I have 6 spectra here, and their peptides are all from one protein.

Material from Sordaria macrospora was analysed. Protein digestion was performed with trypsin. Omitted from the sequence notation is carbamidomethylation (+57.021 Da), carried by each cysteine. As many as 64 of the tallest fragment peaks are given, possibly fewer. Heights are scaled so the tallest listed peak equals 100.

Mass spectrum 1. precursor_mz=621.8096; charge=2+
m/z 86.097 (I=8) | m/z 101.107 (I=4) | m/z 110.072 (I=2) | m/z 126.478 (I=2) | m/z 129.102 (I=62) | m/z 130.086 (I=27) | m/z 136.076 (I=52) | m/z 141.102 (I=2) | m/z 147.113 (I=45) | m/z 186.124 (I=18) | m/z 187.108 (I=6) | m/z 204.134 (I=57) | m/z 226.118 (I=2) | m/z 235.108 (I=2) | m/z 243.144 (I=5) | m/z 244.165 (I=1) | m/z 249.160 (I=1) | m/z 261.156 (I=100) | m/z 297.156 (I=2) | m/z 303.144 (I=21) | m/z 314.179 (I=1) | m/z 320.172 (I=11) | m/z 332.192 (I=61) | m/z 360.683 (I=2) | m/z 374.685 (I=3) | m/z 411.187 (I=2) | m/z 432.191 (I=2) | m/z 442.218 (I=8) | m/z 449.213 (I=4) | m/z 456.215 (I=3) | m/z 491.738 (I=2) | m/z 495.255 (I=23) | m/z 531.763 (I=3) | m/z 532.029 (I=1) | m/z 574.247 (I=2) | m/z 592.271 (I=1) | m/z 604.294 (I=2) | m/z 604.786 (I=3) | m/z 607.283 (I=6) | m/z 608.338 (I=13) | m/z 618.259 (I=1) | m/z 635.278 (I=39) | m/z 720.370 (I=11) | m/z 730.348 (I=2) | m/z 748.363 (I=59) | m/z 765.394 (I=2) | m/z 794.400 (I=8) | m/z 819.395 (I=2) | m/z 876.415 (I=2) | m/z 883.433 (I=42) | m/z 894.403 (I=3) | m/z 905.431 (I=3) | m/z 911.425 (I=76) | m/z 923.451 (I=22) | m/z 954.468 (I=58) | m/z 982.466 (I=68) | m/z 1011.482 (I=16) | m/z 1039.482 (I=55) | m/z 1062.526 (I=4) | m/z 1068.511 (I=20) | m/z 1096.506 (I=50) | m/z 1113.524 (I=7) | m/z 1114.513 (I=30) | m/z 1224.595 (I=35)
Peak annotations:
y3: 261.156
b7: 911.425
b8: 982.466
y1-H2O: 129.102
y4: 332.192
b6: 748.363
a8: 954.468
y2: 204.134
b9: 1039.482
immonium Y: 136.076
b10: 1096.506
y1: 147.113
a7: 883.433
b5: 635.278
y1-NH3: 130.086
y5: 495.255
y9: 923.451
b2-NH3: 303.144
a10: 1068.511
y2-H2O: 186.124
a9: 1011.482
y6: 608.338
b2: 320.172
a6: 720.370
immonium L/I: 86.097
y8: 794.400
a5: 607.283
y2-NH3: 187.108
y3-H2O: 243.144
y10-NH3: 1062.526
immonium K: 101.107
b3: 449.213
b6²⁺: 374.685
b7-NH3: 894.403
y9-H2O: 905.431
b7²⁺: 456.215
y10-NH3²⁺: 531.763
b6-H2O: 730.348
b8²⁺: 491.738
y7-NH3²⁺: 360.683
int YA: 235.108
b3-NH3: 432.191
Suggested sequence: YREGELYAGGK
Confidence in the match: 0.99
Next best: none found

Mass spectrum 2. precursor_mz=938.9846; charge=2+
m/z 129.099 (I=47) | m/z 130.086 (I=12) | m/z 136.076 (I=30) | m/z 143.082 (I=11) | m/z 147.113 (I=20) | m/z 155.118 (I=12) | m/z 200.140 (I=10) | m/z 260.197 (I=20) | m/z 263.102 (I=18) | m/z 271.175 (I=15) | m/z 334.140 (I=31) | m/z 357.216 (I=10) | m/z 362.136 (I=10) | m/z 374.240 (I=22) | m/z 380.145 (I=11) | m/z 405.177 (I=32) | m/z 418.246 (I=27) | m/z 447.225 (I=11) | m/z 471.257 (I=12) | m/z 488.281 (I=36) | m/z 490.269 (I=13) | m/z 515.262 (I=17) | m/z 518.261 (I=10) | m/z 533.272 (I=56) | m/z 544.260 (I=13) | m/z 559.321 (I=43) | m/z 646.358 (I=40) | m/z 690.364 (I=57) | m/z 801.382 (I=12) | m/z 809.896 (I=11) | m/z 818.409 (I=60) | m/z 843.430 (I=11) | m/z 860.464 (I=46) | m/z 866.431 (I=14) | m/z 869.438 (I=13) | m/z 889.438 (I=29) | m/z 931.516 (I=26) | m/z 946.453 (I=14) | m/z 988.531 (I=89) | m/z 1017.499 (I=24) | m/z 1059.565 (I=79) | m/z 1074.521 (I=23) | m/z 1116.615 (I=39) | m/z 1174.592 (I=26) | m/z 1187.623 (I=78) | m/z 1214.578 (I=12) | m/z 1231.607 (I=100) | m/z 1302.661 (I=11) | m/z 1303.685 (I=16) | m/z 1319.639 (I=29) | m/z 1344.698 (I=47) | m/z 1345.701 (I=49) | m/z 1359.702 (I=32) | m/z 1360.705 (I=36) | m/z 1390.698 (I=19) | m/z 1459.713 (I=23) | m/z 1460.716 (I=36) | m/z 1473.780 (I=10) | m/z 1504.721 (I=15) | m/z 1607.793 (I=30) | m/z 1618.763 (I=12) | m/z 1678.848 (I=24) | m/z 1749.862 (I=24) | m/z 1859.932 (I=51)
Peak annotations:
y13: 1231.607
y10: 988.531
y11: 1059.565
b13: 1187.623
b8: 818.409
y6: 690.364
b5: 533.272
y14+i: 1345.701
y14: 1344.698
y8: 860.464
y5: 559.321
b6: 646.358
y4: 488.281
y15+i: 1460.716
int AAFD: 405.177
int AFD: 334.140
b9: 889.438
b4: 418.246
y9: 931.516
y12: 1174.592
b11: 1017.499
b12: 1074.521
y15: 1459.713
y3: 374.240
y1: 147.113
y2: 260.197
int FD: 263.102
b5-H2O: 515.262
b3: 271.175
b10: 946.453
y18-NH3²⁺: 866.431
y1-NH3: 130.086
y13-NH3: 1214.578
y4-NH3: 471.257
b8-NH3: 801.382
y8-NH3: 843.430
int AA: 143.082
int AFDL: 447.225
b2: 200.140
y3-NH3: 357.216
Suggested sequence: KAAFDLGDAGAGIMANNLK
Confidence in the match: 0.99
Next best: none found

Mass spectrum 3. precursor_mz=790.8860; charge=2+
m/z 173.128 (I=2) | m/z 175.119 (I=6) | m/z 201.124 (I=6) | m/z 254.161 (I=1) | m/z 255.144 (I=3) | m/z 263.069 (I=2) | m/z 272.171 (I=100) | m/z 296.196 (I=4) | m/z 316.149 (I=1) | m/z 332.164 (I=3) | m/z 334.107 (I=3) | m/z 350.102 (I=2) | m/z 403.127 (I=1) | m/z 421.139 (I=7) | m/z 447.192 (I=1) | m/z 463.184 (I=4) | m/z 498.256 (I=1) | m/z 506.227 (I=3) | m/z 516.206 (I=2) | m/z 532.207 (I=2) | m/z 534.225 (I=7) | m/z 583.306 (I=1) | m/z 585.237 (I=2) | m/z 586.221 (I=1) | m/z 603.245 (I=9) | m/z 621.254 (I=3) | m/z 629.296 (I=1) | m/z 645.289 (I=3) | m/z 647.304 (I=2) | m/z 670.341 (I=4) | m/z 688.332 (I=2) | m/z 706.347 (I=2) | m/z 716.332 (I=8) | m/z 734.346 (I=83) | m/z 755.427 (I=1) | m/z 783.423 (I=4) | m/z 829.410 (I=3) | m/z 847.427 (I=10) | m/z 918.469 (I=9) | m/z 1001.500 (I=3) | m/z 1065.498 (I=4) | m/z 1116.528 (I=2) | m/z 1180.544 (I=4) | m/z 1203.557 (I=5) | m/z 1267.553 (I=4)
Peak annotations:
y2: 272.171
b7: 734.346
b8: 847.427
y8: 918.469
b7-H2O: 716.332
int SDM(ox)A: 421.139
y1: 175.119
b2: 201.124
y11-CH4SO: 1203.557
b3-H2O: 296.196
y10: 1180.544
b7-CH4SO: 670.341
y11: 1267.553
b8-CH4SO: 783.423
y9: 1065.498
int LSDM(ox): 463.184
b8-H2O: 829.410
int DM(ox)A: 334.107
y2-NH3: 255.144
int M(ox)AI: 332.164
y9-CH4SO: 1001.500
b6-H2O: 645.289
a2: 173.128
int SDM(ox): 350.102
y10-CH4SO: 1116.528
int DM(ox): 263.069
a7: 706.347
b5-H2O: 498.256
int DM(ox)AI: 447.192
int LSD: 316.149
y2-H2O: 254.161
Suggested sequence: LSLSDM(ox)AIPYSDPR
Confidence in the match: 0.99
Next best: none found

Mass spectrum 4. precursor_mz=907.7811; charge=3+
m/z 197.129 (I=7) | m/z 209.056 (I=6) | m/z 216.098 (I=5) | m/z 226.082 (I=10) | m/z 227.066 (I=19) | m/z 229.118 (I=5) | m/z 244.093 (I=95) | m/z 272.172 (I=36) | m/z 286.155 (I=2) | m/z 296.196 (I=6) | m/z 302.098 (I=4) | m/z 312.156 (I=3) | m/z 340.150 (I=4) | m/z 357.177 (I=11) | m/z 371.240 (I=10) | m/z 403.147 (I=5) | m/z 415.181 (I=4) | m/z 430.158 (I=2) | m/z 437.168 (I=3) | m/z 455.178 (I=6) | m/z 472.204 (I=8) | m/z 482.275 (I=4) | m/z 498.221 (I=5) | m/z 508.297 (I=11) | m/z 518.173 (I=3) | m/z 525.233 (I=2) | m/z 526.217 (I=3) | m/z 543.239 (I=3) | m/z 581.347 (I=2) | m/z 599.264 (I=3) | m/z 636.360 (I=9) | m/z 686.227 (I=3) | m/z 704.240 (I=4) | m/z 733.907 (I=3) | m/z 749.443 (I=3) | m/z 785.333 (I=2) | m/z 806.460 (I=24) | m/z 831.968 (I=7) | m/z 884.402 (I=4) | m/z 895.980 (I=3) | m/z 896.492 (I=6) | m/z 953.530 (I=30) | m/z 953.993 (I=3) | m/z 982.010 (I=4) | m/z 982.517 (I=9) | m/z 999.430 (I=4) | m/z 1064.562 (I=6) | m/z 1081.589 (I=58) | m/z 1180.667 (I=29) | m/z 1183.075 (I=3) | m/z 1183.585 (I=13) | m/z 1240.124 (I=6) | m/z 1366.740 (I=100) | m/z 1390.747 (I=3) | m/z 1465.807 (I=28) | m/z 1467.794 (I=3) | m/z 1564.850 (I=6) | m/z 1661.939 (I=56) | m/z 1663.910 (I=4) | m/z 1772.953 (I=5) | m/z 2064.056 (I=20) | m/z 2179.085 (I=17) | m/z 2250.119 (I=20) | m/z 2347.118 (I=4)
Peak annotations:
y11: 1366.740
b2: 244.093
y9: 1081.589
y14: 1661.939
y2: 272.172
y8: 953.530
y10: 1180.667
y12: 1465.807
y7: 806.460
y18: 2064.056
y20: 2250.119
b2-NH3: 227.066
y19: 2179.085
y4: 508.297
b3: 357.177
y3: 371.240
b2-H2O: 226.082
y17²⁺+i: 982.517
y5: 636.360
b4: 472.204
int PV: 197.129
y9-NH3: 1064.562
b4-NH3: 455.178
y13: 1564.850
int PVV: 296.196
int LD: 229.118
int DADT: 403.147
a2: 216.098
y15-H2O: 1772.953
b3-NH3: 340.150
y17²⁺: 982.010
int DAD: 302.098
int LDAD: 415.181
int PVVW: 482.275
y21-H2O: 2347.118
y21²⁺: 1183.075
b5-NH3: 526.217
y6: 749.443
y15²⁺: 895.980
b5: 543.239
int PVVWV: 581.347
int VW: 286.155
b5-H2O: 525.233
Suggested sequence: DQLDADTGDEPVVWVQFGLQHVPR
Confidence in the match: 0.99
Next best: none found

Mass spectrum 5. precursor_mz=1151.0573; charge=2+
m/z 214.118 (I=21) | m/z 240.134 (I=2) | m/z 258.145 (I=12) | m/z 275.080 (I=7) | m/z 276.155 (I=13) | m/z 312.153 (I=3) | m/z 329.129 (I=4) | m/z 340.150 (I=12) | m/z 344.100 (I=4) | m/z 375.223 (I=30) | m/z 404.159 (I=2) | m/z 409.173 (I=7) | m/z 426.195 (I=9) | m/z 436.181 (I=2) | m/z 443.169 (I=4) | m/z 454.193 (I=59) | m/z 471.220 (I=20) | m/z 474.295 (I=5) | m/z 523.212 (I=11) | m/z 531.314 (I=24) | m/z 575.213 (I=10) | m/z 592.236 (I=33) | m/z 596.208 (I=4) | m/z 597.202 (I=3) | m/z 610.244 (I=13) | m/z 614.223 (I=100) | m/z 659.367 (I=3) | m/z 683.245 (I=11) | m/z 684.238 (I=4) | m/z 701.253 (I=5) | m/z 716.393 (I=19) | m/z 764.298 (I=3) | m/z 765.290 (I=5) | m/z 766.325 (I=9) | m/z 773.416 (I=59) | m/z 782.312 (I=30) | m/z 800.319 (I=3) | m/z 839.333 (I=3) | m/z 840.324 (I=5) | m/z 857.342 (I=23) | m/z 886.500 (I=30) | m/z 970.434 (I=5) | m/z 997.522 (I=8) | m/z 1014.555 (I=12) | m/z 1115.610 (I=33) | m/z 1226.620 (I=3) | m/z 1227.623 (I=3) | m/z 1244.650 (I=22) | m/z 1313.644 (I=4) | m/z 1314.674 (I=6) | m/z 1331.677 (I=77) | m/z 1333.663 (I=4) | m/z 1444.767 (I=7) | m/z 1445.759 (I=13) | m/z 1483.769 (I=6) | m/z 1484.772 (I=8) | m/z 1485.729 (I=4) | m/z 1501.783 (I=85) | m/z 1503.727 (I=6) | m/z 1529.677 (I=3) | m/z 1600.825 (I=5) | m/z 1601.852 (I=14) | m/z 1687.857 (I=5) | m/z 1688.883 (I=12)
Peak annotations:
b5: 614.223
y15: 1501.783
y13: 1331.677
y8: 773.416
b4: 454.193
y11: 1115.610
y9: 886.500
b7-H2O: 782.312
y3: 375.223
y5: 531.314
b8: 857.342
y12: 1244.650
int VN: 214.118
y7: 716.393
y2: 276.155
y2-H2O: 258.145
y10: 1014.555
b3: 340.150
b6-H2O: 683.245
a4: 426.195
y10-NH3: 997.522
y15-NH3: 1484.772
y14: 1444.767
int NC: 275.080
y15-H2O: 1483.769
b6: 701.253
y17: 1687.857
b9: 970.434
b8-NH3: 840.324
y4: 474.295
b5-H2O: 596.208
b6-NH3: 684.238
y6: 659.367
y12-NH3: 1227.623
b7: 800.319
a3: 312.153
y12-H2O: 1226.620
b5-NH3: 597.202
b8-H2O: 839.333
int CSVG: 404.159
b4-H2O: 436.181
Suggested sequence: (pyro)-QEVNCSVGLSETQLGGQGVVEK
Confidence in the match: 0.99
Next best: none found

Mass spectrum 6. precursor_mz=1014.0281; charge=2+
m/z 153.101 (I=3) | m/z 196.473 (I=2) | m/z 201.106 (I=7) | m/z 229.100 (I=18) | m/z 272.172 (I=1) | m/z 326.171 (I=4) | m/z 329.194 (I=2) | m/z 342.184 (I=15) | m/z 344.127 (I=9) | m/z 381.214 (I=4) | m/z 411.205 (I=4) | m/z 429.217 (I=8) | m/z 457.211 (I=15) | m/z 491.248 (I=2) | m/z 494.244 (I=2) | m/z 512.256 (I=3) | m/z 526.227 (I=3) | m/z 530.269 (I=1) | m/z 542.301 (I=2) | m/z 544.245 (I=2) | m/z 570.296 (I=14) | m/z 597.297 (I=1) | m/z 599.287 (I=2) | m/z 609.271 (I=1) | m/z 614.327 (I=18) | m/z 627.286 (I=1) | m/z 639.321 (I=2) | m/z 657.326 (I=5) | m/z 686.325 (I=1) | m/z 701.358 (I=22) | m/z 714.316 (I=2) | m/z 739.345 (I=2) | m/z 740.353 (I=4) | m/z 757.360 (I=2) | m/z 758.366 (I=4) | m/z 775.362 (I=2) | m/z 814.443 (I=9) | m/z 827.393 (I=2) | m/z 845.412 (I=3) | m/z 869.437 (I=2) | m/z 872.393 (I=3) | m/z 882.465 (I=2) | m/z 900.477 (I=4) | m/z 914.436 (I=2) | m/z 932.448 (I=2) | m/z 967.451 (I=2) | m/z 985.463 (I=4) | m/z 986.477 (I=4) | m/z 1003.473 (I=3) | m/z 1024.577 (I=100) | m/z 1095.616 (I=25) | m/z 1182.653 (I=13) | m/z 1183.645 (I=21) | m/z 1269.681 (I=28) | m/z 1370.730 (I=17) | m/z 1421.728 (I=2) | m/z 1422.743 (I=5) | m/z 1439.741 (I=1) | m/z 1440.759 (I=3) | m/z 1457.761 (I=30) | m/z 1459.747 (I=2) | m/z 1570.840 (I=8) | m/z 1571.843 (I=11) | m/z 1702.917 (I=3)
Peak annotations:
y10: 1024.577
y15: 1457.761
y13: 1269.681
y11: 1095.616
y7: 701.358
int PM: 229.100
y6: 614.327
y14: 1370.730
int PML: 342.184
b4: 457.211
b5: 570.296
y12: 1182.653
y16+i: 1571.843
y8: 814.443
int DPM: 344.127
a4: 429.217
y16: 1570.840
int PM-CO: 201.106
b6: 657.326
b3: 326.171
b10-H2O: 985.463
b8: 845.412
b10: 1003.473
b6-H2O: 639.321
b9-H2O: 914.436
y3: 329.194
a5: 542.301
b9: 932.448
b8-H2O: 827.393
y15-H2O: 1439.741
y6-NH3: 597.297
y2: 272.172
Suggested sequence: IDPMLSTSSAPILSPSTGPR
Confidence in the match: 0.99
Next best: none found

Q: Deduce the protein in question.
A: Amine oxidase (SMACR_08598, A0A8S8ZVK4).

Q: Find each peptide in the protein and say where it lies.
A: LSLSDMAIPYSDPR (334-347), KAAFDLGDAGAGIMANNLK (353-371), IDPMLSTSSAPILSPSTGPR (502-521), YREGELYAGGK (626-636), DQLDADTGDEPVVWVQFGLQHVPR (655-678), QEVNCSVGLSETQLGGQGVVEK (713-734).

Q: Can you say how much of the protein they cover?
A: Coverage: 110 of 786 residues, 14%.